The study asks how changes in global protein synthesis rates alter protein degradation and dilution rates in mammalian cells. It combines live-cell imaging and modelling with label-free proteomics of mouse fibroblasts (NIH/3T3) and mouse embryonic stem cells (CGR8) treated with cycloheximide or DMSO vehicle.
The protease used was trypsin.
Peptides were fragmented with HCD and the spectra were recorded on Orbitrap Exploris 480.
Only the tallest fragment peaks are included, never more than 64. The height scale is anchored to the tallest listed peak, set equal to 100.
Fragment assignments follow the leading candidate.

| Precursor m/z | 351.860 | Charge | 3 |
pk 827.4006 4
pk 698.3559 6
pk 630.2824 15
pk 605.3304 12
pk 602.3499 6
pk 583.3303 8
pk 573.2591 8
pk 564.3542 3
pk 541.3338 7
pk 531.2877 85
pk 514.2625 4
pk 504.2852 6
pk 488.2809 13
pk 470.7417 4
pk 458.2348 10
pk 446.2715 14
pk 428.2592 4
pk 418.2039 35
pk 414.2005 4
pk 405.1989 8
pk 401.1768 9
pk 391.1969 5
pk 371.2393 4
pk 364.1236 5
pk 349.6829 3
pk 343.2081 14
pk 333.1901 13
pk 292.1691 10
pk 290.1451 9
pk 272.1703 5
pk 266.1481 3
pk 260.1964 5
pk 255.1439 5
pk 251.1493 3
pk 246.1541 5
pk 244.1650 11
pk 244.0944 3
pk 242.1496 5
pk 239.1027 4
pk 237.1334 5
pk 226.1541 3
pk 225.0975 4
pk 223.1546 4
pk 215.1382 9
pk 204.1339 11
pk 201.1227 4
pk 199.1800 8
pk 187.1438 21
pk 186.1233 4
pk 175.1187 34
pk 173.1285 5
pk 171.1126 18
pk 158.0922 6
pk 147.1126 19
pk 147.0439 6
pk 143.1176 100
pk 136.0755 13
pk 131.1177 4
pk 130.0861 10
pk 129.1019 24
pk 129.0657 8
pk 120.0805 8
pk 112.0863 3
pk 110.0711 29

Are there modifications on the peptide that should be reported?
No.

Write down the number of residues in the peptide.
The peptide has 9 residues.

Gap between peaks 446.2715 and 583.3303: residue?
The gap equals 137.0588 and corresponds to histidine (H), which has a residue mass of 137.0589.

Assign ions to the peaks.
175.1187 y1 +R, 333.1901 y3 +AS, 446.2715 y4 +L, 583.3303 y5 +H, 292.1691 y5^2+, 698.3559 y6 +D, 349.6829 y6^2+, 827.4006 y7 +E, 414.2005 y7^2+, 470.7417 y8^2+ +I, 158.0922 y1-17, 428.2592 y4-18, 405.1989 y7-18^2+, 199.1800 a2, 110.0711 imm H, 112.0863 imm R-17

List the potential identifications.
IIEDHLASR
Est. probability: 98%
Close rivals: none found

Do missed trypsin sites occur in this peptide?
Count: 0.

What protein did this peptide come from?
Histone PARylation factor 1 (Hpf1, Q8CFE2), residues 328 to 336.

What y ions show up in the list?
y1, y3, y4, y5, y6, y7 and y8.

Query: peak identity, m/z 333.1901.
m/z 333.1901, ion y3, the last 3 residues (ASR), charge 1+.